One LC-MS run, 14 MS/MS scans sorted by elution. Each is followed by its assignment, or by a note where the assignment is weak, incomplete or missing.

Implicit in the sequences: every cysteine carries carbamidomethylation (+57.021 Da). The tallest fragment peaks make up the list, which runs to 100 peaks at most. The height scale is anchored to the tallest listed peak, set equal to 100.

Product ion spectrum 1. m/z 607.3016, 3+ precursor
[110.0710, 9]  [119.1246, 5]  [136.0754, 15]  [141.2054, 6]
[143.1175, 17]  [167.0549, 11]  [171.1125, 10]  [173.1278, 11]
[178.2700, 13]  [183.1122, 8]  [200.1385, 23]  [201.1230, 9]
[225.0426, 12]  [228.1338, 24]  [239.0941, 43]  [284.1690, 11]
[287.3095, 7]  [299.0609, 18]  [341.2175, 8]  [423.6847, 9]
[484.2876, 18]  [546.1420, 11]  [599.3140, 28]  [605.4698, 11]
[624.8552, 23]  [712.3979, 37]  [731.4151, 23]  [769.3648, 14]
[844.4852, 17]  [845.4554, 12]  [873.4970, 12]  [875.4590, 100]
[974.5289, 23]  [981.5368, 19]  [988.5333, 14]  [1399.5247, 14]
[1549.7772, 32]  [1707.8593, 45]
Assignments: {"284.17": "y2", "484.29": "y4", "599.31": "y5", "712.40": "y6", "875.46": "y7", "974.53": "y8", "171.11": "b2", "143.12": "a2", "110.07": "immonium H", "136.08": "immonium Y"}
Peptide call: LGIN(+0.98)GENM(+15.99)VYLDLSHK 0.80; LGINGEN(+0.98)M(+15.99)VYLDLSHK 0.10

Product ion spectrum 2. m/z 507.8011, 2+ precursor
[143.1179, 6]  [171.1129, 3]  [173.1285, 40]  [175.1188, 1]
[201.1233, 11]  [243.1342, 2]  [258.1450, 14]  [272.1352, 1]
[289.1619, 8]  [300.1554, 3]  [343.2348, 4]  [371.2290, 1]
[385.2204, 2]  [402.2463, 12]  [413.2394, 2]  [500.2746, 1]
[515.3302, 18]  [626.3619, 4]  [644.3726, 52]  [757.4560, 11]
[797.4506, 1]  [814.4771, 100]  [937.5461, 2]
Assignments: {"175.12": "y1", "289.16": "y3", "402.25": "y4", "515.33": "y5", "644.37": "y6", "757.46": "y7", "814.48": "y8", "201.12": "b2", "258.15": "b3", "371.23": "b4", "500.27": "b5", "272.14": "y3-NH3", "385.22": "y4-NH3", "626.36": "y6-H2O", "797.45": "y8-NH3", "173.13": "a2", "343.23": "a4", "143.12": "int(LG-CO)", "171.11": "int(LG)", "243.13": "int(IE)", "300.16": "int(GIE)", "413.24": "int(LGIE)"}
Peptide call: SLGIEILGGR 0.99

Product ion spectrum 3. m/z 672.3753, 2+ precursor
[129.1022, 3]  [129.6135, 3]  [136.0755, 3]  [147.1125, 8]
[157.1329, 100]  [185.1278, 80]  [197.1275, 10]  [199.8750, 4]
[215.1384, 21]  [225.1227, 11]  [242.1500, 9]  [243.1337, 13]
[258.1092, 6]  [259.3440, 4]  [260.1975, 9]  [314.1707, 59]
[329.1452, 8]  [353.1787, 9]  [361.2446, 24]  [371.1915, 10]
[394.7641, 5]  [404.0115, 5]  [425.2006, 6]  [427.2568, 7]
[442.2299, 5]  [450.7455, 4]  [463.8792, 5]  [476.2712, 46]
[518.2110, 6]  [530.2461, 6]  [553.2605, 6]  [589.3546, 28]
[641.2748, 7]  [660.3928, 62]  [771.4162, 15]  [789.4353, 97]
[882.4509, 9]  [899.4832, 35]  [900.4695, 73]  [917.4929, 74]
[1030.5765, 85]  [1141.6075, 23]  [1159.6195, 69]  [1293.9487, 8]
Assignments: {"147.11": "y1", "260.20": "y2", "361.24": "y3", "476.27": "y4", "589.35": "y5", "660.39": "y6", "789.44": "y7", "917.49": "y8", "1030.58": "y9", "1159.62": "y10", "185.13": "b2", "314.17": "b3", "427.26": "b4", "129.10": "y1-H2O", "899.48": "y8-H2O", "900.47": "y8-NH3", "1141.61": "y10-H2O", "157.13": "a2", "197.13": "int(TL-H2O)", "215.14": "int(TL)", "225.12": "int(LE-H2O)", "242.15": "int(LQ)", "243.13": "int(LE)", "258.11": "int(QE)", "329.15": "int(QEA)", "353.18": "int(ELQ-H2O)", "371.19": "int(ELQ)", "442.23": "int(LQEA)"}
Peptide call: ALELQEAIDTLK 0.99

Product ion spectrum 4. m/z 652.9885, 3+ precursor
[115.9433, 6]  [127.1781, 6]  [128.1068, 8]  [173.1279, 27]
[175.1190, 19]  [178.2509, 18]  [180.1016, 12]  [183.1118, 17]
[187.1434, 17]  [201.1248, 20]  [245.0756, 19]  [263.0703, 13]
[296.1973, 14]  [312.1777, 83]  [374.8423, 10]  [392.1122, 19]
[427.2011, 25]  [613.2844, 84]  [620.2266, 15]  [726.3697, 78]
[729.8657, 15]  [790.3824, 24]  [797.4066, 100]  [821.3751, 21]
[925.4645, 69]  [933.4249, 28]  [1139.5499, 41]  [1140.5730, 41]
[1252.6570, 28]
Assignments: {"175.12": "y1", "312.18": "y2", "427.20": "y3", "613.28": "y4", "726.37": "y5", "797.41": "y6", "925.46": "y7", "1139.55": "y9", "201.12": "b2", "933.42": "b8", "183.11": "b2-H2O", "296.20": "b3-H2O", "173.13": "a2", "245.08": "int(DE)", "263.07": "int(M(+15.99)D)", "392.11": "int(M(+15.99)DE)"}
Peptide call: VTLM(+15.99)DEIDVQALWDHR 0.99

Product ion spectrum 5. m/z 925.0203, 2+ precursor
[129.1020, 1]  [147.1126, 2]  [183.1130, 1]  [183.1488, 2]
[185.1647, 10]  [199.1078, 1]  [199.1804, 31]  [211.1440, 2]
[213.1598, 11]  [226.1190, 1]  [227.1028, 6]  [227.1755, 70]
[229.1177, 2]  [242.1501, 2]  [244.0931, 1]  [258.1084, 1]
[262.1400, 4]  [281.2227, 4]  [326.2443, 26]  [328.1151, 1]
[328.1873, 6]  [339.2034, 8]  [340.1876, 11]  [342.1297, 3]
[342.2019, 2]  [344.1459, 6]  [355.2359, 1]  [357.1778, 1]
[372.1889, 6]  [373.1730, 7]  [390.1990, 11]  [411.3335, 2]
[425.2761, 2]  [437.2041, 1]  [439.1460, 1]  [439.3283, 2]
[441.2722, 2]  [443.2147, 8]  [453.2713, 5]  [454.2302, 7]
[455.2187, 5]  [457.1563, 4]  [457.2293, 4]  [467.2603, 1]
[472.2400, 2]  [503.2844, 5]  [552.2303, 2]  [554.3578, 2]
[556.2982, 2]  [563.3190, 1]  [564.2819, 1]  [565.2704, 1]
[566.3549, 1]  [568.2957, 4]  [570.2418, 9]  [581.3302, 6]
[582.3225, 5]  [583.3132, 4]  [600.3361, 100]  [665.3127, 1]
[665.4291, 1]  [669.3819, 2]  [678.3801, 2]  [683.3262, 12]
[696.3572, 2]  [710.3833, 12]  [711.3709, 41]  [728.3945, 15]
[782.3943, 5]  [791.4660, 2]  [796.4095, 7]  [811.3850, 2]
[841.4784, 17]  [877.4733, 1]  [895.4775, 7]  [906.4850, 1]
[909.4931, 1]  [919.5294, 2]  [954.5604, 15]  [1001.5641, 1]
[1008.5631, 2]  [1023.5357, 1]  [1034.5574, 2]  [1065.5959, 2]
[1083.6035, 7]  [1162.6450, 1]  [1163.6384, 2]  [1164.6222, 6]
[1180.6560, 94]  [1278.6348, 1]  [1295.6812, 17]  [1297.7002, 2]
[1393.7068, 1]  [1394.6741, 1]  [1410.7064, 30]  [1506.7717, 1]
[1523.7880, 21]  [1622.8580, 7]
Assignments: {"147.11": "y1", "262.14": "y2", "390.20": "y3", "503.28": "y4", "600.34": "y5", "728.39": "y6", "841.48": "y7", "954.56": "y8", "1083.60": "y9", "1180.66": "y10", "1295.68": "y11", "1410.71": "y12", "1523.79": "y13", "1622.86": "y14", "227.18": "b2", "326.24": "b3", "439.33": "b4", "554.36": "b5", "669.38": "b6", "895.48": "b8", "1008.56": "b9", "129.10": "y1-H2O", "372.19": "y3-H2O", "373.17": "y3-NH3", "582.32": "y5-H2O", "583.31": "y5-NH3", "710.38": "y6-H2O", "711.37": "y6-NH3", "1065.60": "y9-H2O", "1162.65": "y10-H2O", "1163.64": "y10-NH3", "1506.77": "y13-NH3", "877.47": "b8-H2O", "199.18": "a2", "411.33": "a4", "183.15": "int(PI-CO)", "185.16": "int(LV-CO)", "199.11": "int(PE-CO)", "211.14": "int(PI)", "213.16": "int(LV)", "226.12": "int(QP)", "227.10": "int(PE)", "229.12": "int(LD)", "242.15": "int(IQ)", "244.09": "int(QD)", "328.12": "int(DDP)", "328.19": "int(VLD)", "339.20": "int(IQP)", "340.19": "int(PEL)", "342.13": "int(DPE)", "344.15": "int(LDD)", "355.24": "int(LIQ)", "357.18": "int(IQD)", "441.27": "int(LVLD)", "443.21": "int(VLDD)", "453.27": "int(PELI)", "454.23": "int(PIQD)", "457.16": "int(DDPE)", "467.26": "int(QPIQ)", "581.33": "int(PELIQ)", "678.38": "int(PELIQP)"}
Peptide call: LLVLDDPELIQPIQDK 0.99

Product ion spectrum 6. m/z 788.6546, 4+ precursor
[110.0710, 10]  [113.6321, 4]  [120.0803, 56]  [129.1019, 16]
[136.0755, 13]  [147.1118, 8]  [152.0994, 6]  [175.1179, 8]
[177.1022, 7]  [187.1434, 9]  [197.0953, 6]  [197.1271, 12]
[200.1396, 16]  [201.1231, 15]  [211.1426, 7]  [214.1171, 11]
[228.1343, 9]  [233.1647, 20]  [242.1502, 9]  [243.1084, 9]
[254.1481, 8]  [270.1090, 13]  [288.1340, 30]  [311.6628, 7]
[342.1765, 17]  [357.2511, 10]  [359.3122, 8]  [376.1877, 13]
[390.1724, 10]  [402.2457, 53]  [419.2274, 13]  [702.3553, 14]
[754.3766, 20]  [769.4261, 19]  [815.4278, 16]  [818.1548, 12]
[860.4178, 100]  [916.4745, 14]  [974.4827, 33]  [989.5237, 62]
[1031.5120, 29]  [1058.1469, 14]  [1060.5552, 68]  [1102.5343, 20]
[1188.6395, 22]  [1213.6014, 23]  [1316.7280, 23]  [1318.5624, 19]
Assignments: {"175.12": "y1", "769.43": "y7", "989.52": "y9", "1060.56": "y10", "1188.64": "y11", "1316.73": "y12", "916.47": "y17++", "214.12": "b2", "342.18": "b3", "197.10": "b2-NH3", "110.07": "immonium H", "120.08": "immonium F", "136.08": "immonium Y"}
Peptide call: VNQIGTLTETFDAIEMAQKAGYTAVVSHR at M+1 0.90

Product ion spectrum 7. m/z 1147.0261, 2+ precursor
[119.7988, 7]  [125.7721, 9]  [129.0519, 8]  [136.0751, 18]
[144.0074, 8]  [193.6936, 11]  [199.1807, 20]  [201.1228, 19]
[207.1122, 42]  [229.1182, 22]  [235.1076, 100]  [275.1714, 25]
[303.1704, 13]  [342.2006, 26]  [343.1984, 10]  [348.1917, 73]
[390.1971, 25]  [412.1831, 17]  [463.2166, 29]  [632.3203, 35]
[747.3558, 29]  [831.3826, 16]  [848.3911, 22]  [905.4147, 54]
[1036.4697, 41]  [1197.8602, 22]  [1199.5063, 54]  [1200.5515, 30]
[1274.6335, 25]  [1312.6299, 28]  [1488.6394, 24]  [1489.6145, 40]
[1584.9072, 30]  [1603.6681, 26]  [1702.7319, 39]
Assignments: {"275.17": "y3", "390.20": "y4", "632.32": "y6", "747.36": "y7", "848.39": "y8", "905.41": "y9", "1036.47": "y10", "1199.51": "y11", "1488.64": "y14", "1603.67": "y15", "235.11": "b2", "348.19": "b3", "201.12": "y2-NH3", "831.38": "y8-NH3", "207.11": "a2", "229.12": "int(ID)", "342.20": "int(LID)", "136.08": "immonium Y"}
Peptide call: AYLIDLDGTMYMGTDEIDGAK at M+1 0.99

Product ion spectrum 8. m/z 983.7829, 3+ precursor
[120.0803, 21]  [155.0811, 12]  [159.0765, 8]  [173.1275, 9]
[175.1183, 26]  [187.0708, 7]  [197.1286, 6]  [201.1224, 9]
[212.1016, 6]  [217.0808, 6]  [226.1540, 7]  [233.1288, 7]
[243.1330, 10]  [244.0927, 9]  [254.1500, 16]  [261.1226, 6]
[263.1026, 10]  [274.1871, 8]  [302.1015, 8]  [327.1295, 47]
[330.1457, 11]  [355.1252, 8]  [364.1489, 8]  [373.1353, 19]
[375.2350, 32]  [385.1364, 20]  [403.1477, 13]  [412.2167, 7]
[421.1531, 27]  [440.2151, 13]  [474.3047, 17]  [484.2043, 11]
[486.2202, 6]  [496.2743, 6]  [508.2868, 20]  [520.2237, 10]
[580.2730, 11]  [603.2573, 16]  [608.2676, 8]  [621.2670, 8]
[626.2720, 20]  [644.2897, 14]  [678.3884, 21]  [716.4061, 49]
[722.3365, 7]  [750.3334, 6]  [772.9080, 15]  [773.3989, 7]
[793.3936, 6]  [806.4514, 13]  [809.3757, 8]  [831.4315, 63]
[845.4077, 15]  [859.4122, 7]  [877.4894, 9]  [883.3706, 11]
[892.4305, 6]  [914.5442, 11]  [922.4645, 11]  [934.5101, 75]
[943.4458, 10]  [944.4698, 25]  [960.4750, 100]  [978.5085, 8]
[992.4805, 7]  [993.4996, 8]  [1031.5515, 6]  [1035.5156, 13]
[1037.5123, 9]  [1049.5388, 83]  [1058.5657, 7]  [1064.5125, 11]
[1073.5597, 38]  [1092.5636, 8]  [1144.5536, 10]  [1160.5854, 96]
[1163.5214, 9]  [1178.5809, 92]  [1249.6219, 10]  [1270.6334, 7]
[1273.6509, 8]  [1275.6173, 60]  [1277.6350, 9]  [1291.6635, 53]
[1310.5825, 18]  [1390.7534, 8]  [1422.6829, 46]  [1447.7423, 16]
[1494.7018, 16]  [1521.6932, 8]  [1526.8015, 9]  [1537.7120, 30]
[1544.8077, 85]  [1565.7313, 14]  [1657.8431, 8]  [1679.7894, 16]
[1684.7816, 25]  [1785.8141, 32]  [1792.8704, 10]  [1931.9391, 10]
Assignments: {"175.12": "y1", "274.19": "y2", "375.24": "y3", "474.30": "y4", "716.41": "y6", "831.43": "y7", "960.48": "y8", "1073.56": "y9", "1160.59": "y10", "1275.62": "y11", "1422.68": "y12", "1537.71": "y13", "1684.78": "y14", "1785.81": "y15", "244.09": "b2", "373.14": "b3", "486.22": "b4", "644.29": "b6", "943.45": "y8-NH3", "355.13": "b3-H2O", "626.27": "b6-H2O", "364.15": "int(TFD)", "421.15": "int(PYC)", "520.22": "int(PYCV)", "621.27": "int(PYCVT)", "120.08": "immonium F"}
Peptide call: QDEIGTPYCVTFDFDSLEDNQVTVR at M+1 0.98

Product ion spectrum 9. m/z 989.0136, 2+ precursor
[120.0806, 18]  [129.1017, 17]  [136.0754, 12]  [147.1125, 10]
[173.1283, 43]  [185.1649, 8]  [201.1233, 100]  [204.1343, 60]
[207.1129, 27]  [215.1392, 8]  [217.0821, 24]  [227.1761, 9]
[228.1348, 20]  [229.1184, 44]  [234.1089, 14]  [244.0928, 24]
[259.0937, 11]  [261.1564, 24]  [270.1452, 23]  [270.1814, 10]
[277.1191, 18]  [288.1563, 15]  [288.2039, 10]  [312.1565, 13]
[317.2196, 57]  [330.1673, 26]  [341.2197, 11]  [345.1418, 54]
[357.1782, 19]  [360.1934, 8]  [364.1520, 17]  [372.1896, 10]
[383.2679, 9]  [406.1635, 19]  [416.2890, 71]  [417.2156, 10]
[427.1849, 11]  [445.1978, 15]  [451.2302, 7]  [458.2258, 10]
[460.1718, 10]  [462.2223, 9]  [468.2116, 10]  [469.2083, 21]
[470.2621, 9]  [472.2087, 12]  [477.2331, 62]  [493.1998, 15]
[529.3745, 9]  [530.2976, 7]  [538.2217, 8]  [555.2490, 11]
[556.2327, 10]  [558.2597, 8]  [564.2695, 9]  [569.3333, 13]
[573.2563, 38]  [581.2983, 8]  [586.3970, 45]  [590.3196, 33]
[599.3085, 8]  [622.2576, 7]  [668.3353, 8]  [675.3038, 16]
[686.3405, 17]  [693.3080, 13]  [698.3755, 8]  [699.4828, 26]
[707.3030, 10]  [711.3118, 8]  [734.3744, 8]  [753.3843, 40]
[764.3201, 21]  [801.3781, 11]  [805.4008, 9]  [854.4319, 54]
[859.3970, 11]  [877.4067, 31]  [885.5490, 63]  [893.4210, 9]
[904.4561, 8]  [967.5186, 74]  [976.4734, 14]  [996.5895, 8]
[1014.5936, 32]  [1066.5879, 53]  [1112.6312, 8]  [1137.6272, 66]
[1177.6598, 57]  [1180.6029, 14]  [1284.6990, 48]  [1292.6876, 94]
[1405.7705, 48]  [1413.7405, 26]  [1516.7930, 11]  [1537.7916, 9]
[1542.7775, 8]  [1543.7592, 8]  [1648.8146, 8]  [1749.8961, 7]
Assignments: {"147.11": "y1", "261.16": "y2", "805.40": "y8", "904.46": "y9", "1180.60": "y11", "227.18": "b2", "698.38": "b7", "129.10": "y1-H2O", "675.30": "y7-NH3", "120.08": "immonium F"}
Peptide call: ILELGDGVFEVLSTAGDNK 0.50

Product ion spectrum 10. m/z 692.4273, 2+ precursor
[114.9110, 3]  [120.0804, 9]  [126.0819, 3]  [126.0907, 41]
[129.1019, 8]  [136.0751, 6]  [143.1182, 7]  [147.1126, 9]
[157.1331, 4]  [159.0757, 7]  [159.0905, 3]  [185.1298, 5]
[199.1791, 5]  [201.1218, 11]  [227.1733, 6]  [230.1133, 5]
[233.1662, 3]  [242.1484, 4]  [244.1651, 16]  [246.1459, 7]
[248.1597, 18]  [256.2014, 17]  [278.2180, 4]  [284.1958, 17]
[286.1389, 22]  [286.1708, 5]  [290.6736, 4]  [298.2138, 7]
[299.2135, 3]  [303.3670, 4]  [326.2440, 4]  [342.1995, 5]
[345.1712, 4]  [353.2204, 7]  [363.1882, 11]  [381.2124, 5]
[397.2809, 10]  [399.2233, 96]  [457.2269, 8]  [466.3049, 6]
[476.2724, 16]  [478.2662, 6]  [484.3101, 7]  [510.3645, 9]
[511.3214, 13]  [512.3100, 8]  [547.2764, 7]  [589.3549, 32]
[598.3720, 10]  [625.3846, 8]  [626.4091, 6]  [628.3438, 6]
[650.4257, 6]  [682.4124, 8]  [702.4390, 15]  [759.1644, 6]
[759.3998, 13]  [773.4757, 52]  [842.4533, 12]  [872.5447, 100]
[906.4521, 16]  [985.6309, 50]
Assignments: {"147.11": "y1", "248.16": "y2", "363.19": "y3", "476.27": "y4", "589.35": "y5", "702.44": "y6", "773.48": "y7", "872.54": "y8", "985.63": "y9", "399.22": "b3", "512.31": "b4", "682.41": "b6", "129.10": "y1-H2O", "484.31": "y9-H2O++", "381.21": "b3-H2O", "201.12": "a2", "157.13": "int(AI-CO)", "185.13": "int(AI)", "199.18": "int(IL-CO)", "227.17": "int(IL)", "256.20": "int(K(+42.01)I-CO)", "284.20": "int(K(+42.01)I)", "286.14": "int(DK(+42.01))", "298.21": "int(AIL)", "342.20": "int(LLD)", "397.28": "int(IVAI)", "126.09": "immonium K(ac)-NH3", "143.12": "immonium K(ac)"}
Peptide call: LDK(+42.01)IVAILLDTK 0.90

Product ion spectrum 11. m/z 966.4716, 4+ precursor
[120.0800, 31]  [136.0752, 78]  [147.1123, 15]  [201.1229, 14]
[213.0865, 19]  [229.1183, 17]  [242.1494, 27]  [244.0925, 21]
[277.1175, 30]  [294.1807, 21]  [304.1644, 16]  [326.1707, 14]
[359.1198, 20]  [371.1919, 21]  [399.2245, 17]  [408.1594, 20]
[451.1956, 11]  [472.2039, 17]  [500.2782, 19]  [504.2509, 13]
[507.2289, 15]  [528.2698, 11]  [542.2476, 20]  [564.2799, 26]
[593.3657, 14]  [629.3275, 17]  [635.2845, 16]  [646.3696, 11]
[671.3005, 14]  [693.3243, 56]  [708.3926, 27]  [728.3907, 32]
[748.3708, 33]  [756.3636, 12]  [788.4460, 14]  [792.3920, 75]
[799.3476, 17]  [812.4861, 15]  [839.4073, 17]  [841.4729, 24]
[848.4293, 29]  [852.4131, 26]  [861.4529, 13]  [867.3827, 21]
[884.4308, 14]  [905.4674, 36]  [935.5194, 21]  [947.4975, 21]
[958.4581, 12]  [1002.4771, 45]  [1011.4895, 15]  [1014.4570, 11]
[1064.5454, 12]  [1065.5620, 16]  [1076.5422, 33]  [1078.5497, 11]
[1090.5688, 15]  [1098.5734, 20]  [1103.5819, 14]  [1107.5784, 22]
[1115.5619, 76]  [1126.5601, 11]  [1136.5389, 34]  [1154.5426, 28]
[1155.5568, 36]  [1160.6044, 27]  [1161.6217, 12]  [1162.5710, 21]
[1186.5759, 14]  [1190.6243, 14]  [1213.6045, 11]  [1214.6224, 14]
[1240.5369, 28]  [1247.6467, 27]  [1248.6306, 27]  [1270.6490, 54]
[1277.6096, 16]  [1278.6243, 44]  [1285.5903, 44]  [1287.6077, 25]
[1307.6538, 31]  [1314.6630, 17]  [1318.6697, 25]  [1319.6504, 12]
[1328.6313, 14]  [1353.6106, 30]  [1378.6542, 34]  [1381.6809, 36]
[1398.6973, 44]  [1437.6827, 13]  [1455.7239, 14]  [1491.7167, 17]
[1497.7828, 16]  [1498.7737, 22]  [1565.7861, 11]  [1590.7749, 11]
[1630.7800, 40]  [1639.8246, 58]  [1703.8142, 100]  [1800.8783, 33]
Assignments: {"304.16": "y2", "451.20": "y3", "564.28": "y4", "693.32": "y5", "792.39": "y6", "905.47": "y7", "1162.57": "y9", "1277.61": "y10", "1378.65": "y11", "1491.72": "y12", "1703.81": "y14", "852.41": "y14++", "277.12": "b2", "408.16": "b3", "507.23": "b4", "635.28": "b5", "748.37": "b6", "861.45": "b7", "629.33": "y5-CH4SO", "728.39": "y6-CH4SO", "841.47": "y7-CH4SO", "1098.57": "y9-CH4SO", "1213.60": "y10-CH4SO", "1639.82": "y14-CH4SO", "958.46": "b8-H2O", "326.17": "int(PDL)", "359.12": "int(DEN)", "371.19": "int(EQL)", "472.20": "int(LDEN)", "542.25": "int(PDLTD)", "120.08": "immonium F"}
Peptide call: FEMVQILDENGNVVNEDLVPDLTDEQLVELM(+15.99)ER at M+1 0.85; FEMVQILDEN(+0.98)GNVVNEDLVPDLTDEQLVELM(+15.99)ER 0.10
Either deamidation, or the instrument picked a heavier isotope.

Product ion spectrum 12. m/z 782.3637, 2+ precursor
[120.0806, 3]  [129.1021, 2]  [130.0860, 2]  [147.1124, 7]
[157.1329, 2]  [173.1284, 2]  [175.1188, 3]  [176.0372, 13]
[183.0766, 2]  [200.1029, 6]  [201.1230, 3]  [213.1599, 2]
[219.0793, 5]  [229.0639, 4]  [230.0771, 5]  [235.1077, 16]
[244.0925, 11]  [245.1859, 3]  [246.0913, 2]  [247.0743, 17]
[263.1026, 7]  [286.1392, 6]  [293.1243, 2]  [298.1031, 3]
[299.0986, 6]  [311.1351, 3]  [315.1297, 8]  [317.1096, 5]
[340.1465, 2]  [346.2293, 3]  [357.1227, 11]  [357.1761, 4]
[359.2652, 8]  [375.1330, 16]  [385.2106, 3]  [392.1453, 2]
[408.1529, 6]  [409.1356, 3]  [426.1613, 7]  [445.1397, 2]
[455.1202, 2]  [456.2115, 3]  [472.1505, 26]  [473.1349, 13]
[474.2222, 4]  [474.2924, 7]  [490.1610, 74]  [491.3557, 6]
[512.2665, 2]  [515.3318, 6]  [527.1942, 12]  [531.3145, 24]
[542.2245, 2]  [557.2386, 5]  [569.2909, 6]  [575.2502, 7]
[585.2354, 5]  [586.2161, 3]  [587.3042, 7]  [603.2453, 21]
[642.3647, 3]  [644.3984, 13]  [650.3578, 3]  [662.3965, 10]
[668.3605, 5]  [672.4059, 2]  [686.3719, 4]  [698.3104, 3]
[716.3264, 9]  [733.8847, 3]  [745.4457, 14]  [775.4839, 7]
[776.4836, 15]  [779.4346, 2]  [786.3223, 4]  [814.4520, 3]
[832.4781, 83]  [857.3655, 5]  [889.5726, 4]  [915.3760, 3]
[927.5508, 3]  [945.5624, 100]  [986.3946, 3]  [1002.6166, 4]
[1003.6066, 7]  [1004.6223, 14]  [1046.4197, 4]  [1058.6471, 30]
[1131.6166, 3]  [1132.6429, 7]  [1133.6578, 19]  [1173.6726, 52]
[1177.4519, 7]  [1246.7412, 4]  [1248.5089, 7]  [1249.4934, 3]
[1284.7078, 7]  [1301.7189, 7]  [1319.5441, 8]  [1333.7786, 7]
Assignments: none
Peptide call: none found

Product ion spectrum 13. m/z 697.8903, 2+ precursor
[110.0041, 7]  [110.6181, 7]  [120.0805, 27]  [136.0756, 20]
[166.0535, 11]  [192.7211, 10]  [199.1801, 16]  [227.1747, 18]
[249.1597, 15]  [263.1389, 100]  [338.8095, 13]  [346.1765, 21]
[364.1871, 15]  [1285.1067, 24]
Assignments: {"263.14": "y2", "364.19": "y3", "227.17": "b2", "346.18": "y3-H2O", "199.18": "a2", "120.08": "immonium F"}
Peptide call: ILFVAATAPFTPF 0.85

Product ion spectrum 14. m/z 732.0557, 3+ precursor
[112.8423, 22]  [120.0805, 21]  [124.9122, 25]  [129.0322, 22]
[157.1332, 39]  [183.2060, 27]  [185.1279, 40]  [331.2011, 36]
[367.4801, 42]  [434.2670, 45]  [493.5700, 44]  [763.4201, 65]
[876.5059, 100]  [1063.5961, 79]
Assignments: {"434.27": "y4", "763.42": "y7", "876.51": "y8", "185.13": "b2", "157.13": "a2"}
Peptide call: ALEYGAVDTVIDAIDTIVTSK 0.60

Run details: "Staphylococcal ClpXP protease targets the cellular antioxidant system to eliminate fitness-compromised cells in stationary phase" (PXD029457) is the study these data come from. Material from Staphylococcus aureus was analysed. The study asks how Staphylococcus aureus maintains population fitness in stationary phase after growth with excess glucose, proposing that acetate-induced protein damage triggers ClpXP-dependent cell death by degrading antioxidant capacity. Proteomes of a clpP mutant and wild type were compared in stationary phase, with three biological replicates per group. The peptides result from digestion with trypsin. The instrument in this experiment was Orbitrap Fusion Lumos.